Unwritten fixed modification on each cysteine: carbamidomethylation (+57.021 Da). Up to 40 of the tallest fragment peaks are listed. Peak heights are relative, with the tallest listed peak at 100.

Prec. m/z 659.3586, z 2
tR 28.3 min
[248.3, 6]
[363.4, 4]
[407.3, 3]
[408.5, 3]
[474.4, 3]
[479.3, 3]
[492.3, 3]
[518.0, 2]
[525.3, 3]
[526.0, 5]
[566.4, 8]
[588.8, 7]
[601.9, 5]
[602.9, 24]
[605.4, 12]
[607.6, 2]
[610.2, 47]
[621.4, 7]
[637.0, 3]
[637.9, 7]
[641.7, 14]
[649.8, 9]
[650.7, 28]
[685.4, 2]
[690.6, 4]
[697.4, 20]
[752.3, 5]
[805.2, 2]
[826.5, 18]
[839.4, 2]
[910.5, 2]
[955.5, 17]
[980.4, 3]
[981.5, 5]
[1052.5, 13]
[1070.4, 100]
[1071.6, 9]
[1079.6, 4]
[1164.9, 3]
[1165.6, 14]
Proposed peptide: LK[+6.0201]DEEMSAAAIK[+6.0201]
Confidence: secure, 99%
Mods: a heavy SILAC label on K2 and a heavy SILAC label on K12
Molecular formula: C43[13C]12H96N14O20S
Calculated mass: 1316.7049 Da
Mass error: -1.7 ppm
Taxon: Mus musculus
Neutral mass: 1316.703 Da
Order not fixed by the main ion series: none
Fragment matches:
[248.3, 6] [?]
[363.4, 4] [b3]
[407.3, 3] [?]
[408.5, 3] [?]
[474.4, 3] [b4-H2O]
[479.3, 3] [y5]
[492.3, 3] [b4]
[518.0, 2] [?]
[525.3, 3] [?]
[526.0, 5] [?]
[566.4, 8] [y6]
[588.8, 7] [?]
[601.9, 5] [?]
[602.9, 24] [y11²⁺]
[605.4, 12] [?]
[607.6, 2] [?]
[610.2, 47] [?]
[621.4, 7] [b5]
[637.0, 3] [?]
[637.9, 7] [?]
[641.7, 14] [?]
[649.8, 9] [?]
[650.7, 28] [precursor-H2O²⁺]
[685.4, 2] [?]
[690.6, 4] [?]
[697.4, 20] [y7]
[752.3, 5] [b6]
[805.2, 2] [?]
[826.5, 18] [y8]
[839.4, 2] [b7]
[910.5, 2] [b8]
[955.5, 17] [y9]
[980.4, 3] [?]
[981.5, 5] [b9]
[1052.5, 13] [b10]
[1070.4, 100] [y10]
[1071.6, 9] [y10 M+1]
[1079.6, 4] [?]
[1164.9, 3] [?]
[1165.6, 14] [b11]

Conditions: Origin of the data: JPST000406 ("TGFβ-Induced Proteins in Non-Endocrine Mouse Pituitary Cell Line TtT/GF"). Biological source: Mus musculus. The sample: strain: TtT/GF; material: cultured cells; silac mix: vehicle (light) and SB431542 TGFβ receptor I inhibitor (heavy); fraction: fraction 4. The peptides come from proteins digested with trypsin. The peptides were measured on LTQ Orbitrap. Low-resolution MS/MS; allow 0.5 m/z on fragment masses.